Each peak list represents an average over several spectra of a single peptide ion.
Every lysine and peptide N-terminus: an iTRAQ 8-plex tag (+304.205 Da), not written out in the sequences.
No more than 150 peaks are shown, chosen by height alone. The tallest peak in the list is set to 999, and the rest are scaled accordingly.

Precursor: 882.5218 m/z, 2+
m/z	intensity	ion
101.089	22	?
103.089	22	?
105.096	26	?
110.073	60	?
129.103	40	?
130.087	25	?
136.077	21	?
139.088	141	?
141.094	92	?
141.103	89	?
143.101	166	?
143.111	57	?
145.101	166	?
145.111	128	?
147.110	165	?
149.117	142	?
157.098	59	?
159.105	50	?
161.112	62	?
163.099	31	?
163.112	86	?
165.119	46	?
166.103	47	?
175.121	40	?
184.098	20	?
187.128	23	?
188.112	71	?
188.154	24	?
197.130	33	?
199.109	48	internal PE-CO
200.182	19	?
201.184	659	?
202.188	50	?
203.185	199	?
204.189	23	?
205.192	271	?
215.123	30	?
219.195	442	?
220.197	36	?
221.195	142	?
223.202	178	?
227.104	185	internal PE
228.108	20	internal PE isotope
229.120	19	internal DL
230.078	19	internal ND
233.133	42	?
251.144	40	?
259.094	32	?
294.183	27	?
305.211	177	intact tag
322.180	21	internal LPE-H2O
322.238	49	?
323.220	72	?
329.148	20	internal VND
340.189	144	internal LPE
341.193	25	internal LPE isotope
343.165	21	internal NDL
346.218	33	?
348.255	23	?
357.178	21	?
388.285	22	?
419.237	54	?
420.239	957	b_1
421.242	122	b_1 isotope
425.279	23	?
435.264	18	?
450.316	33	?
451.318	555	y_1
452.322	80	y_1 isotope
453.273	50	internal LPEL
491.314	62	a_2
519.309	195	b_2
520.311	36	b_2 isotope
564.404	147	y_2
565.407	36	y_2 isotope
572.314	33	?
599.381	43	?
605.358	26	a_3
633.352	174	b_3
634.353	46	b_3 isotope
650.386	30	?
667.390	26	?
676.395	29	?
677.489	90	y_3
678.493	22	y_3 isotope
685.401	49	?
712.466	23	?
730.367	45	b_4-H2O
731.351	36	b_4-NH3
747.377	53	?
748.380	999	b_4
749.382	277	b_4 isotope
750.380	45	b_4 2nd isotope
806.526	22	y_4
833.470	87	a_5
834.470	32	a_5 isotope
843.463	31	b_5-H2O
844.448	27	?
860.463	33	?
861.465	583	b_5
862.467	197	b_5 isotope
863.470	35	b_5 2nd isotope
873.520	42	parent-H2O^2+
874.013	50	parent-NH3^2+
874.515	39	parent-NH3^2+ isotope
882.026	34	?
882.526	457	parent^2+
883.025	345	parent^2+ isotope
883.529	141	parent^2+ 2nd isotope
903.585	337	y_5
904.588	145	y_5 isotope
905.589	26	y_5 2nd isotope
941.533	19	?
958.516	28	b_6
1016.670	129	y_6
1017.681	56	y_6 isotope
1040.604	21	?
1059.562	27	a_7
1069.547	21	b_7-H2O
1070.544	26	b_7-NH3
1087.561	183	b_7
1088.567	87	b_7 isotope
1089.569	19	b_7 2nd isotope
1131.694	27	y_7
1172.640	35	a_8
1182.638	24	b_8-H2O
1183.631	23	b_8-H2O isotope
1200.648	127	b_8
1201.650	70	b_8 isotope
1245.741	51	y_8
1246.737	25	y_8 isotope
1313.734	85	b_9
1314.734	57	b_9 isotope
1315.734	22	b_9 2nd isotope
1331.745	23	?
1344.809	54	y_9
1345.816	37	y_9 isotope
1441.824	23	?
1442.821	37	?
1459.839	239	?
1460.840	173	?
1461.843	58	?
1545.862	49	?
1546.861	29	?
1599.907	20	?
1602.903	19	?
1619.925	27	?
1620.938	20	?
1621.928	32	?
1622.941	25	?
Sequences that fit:
1) DVNDLPELLK (confidence 0.99)
Molecular formula: C65[13C]14H134N18[15N]2O24
Monoisotopic mass: 1763.0290 Da
Intensity explained: 60%
Bonds covered: 9 of 9
From protein: Inorganic pyrophosphatase (ppa, P0A7A9)
Protein positions: 123-132
Order not fixed by the main ion series: none

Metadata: The sample material stems from Escherichia coli. Fragmentation: HCD.